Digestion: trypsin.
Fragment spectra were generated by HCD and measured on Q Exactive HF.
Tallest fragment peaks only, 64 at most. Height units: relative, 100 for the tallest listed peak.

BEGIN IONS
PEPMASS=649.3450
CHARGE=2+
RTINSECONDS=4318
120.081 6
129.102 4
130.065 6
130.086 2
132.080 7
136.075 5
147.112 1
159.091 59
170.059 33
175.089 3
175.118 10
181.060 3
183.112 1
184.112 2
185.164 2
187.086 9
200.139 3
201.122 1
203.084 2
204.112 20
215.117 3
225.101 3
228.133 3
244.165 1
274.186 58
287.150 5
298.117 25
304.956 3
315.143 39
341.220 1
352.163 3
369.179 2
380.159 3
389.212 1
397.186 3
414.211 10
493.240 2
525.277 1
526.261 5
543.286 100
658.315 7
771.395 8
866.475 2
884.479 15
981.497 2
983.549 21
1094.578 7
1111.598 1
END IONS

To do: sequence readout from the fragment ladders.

Neutral mass 1296.675 Da (precursor m/z 649.3450, 2+).

y series | from C-terminus | start H2O + H+ (19.018):
y1 175.118: +156.100 = R
y2 274.186: +99.068 = V
y3 389.212: +115.026 = D
y5 543.286: +154.074 = a gap that may be G + P (this step gives no order)
y6 658.315: +115.029 = D
y7 771.395: +113.080 = L/I
y8 884.479: +113.084 = L/I
y9 983.549: +99.070 = V
y10 1111.598: +128.049 = Q
Remaining mass between the last y ion and MH+: 186.08 = W

In the b series, reading runs from the N-terminus and begins at a proton (1.007):
b2 315.143: +314.136 = a gap that may be Q + W (this step gives no order)
b3 414.211: +99.068 = V

Combined: WQVLLD<154.074>DVR. These steps give only the mass of each gap. L is written for L/I.

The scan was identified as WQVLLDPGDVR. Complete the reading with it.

PG weighs 154.074, for the gap of 154.074.
The peptide's calculated mass is 1296.683 Da.

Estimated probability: 0.99
Identified fragments:
- 159.091: immonium W
- 175.118: y1
- 200.139: internal QV-CO
- 228.133: internal QV
- 274.186: y2
- 287.150: a2
- 298.117: b2-NH3
- 315.143: b2
- 389.212: y3
- 397.186: b3-NH3
- 414.211: b3
- 525.277: y5-H2O
- 526.261: y5-NH3
- 543.286: y5
- 658.315: y6
- 771.395: y7
- 866.475: y8-H2O
- 884.479: y8
- 983.549: y9
- 1094.578: y10-NH3
- 1111.598: y10